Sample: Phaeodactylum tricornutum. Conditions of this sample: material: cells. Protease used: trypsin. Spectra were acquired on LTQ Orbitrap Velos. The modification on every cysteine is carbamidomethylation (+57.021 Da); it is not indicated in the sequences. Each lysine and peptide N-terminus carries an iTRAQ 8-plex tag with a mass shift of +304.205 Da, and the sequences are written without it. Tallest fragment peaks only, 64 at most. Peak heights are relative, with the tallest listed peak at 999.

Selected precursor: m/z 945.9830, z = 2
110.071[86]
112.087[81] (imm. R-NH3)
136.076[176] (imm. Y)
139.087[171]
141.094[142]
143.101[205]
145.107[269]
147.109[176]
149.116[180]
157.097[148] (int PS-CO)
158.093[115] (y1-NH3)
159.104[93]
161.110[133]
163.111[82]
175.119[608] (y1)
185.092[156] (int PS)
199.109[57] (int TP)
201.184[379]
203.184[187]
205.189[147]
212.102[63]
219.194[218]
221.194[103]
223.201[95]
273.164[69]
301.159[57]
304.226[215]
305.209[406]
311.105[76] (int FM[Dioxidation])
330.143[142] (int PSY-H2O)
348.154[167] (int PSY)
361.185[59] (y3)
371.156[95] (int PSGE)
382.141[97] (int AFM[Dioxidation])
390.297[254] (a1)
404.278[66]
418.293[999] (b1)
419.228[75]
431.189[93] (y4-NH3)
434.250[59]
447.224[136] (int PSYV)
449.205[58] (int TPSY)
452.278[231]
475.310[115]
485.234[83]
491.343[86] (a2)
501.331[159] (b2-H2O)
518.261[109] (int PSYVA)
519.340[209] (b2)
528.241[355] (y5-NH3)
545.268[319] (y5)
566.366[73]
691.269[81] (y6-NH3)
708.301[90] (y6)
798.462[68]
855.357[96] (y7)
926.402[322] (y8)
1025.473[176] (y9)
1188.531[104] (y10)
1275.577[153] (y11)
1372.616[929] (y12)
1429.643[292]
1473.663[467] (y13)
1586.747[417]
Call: ITPSYVAFM[Dioxidation]PSGER (prob. 0.90)
PTMs: dioxidation on M9
Calculated mass: 1889.9500 Da
Cleavages seen: 11 of 13
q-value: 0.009
Source protein: BiP (Q41074)
Residues: 64-77
Taxon: Phaeodactylum tricornutum
Precursor neutral mass: 1889.951 Da
Residues whose order the peaks leave open: P10-S11, G12-E13